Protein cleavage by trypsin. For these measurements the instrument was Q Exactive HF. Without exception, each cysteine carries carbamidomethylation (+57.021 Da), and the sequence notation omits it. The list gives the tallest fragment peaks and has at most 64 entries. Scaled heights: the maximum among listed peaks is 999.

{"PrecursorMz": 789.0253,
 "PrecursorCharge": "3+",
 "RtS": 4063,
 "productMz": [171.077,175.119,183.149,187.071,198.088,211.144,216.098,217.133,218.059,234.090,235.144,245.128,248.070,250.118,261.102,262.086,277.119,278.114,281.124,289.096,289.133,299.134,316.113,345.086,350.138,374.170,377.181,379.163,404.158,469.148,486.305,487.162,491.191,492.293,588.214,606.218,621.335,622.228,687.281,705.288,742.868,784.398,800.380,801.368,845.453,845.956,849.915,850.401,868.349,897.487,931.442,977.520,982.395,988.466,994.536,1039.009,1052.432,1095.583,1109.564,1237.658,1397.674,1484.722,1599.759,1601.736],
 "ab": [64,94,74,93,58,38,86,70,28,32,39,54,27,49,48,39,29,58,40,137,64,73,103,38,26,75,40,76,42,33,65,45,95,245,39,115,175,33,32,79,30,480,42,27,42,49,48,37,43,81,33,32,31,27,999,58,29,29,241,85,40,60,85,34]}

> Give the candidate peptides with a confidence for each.
1. AGCTNYVDSCKDPIYEGFLR (0.99)

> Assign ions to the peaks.
175.119  y1
183.149  internal PI-CO
187.071  internal EG
198.088  internal TN-H2O
211.144  internal PI
216.098  internal TN
218.059  internal GC
234.090  internal CT-CO
248.070  internal SC
250.118  internal NY-CO
261.102  a3
262.086  internal CT
278.114  internal NY
289.096  b3
289.133  internal CK
350.138  internal YEG
377.181  internal NYV
379.163  internal TNY
404.158  internal CKD
487.162  b5-NH3
491.191  internal DSCK
492.293  y4
621.335  y5
742.868  y12^2
784.398  y6
800.380  y13^2
849.915  y14^2
897.487  y7
931.442  y15^2
977.520  y8-NH3
988.466  y16^2
994.536  y8
1109.564  y9
1237.658  y10
1397.674  y11
1484.722  y12
1599.759  y13